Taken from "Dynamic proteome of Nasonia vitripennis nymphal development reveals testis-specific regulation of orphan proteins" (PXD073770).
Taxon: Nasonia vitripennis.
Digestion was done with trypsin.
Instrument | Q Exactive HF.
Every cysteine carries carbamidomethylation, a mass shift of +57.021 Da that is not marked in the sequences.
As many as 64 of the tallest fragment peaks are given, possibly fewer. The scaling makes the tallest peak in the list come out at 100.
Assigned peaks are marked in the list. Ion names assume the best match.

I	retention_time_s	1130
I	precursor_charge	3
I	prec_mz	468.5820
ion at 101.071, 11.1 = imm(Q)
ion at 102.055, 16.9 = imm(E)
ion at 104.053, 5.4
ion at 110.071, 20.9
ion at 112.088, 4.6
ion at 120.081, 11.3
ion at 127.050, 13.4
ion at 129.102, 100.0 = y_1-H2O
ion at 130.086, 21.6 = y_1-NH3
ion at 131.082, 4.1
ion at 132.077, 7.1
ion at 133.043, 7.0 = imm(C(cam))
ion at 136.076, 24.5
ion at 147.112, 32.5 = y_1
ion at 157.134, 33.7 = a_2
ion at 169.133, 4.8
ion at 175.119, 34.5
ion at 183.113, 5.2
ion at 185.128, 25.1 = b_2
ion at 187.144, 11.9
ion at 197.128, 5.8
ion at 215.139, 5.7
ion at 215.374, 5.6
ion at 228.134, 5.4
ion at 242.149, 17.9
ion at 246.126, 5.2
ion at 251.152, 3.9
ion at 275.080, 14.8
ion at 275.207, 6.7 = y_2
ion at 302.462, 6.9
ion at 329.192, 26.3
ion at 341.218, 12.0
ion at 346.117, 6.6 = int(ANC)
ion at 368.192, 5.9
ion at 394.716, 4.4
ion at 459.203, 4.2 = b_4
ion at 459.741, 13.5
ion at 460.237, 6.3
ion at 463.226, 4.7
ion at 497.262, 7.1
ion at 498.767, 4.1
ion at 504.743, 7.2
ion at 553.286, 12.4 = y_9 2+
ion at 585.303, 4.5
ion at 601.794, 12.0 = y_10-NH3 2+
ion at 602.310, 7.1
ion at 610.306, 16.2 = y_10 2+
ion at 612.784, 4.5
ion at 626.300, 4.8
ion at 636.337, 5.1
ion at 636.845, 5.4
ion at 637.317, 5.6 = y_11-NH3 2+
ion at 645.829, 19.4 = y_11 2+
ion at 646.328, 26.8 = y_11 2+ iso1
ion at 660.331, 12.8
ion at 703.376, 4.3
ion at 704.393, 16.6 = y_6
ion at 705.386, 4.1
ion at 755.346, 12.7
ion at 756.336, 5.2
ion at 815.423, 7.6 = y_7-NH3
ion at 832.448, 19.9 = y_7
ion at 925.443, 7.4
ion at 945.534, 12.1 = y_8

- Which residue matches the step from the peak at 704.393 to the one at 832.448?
  The difference is 128.055, which corresponds to glutamine (Q), residue mass 128.059.

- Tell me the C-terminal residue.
  K, that is, lysine.

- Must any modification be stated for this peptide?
  No modification to report.

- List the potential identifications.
  LANCIQENSVKK (confidence 99%)

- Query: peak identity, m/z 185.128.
  m/z 185.128 corresponds to b_2, i.e. the first 2 residues (LA), charge 1+.

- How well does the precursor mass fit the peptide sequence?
  The calculated value is m/z 468.5819, and the resulting error is +0.2 ppm.

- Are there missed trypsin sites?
  1, located after K11.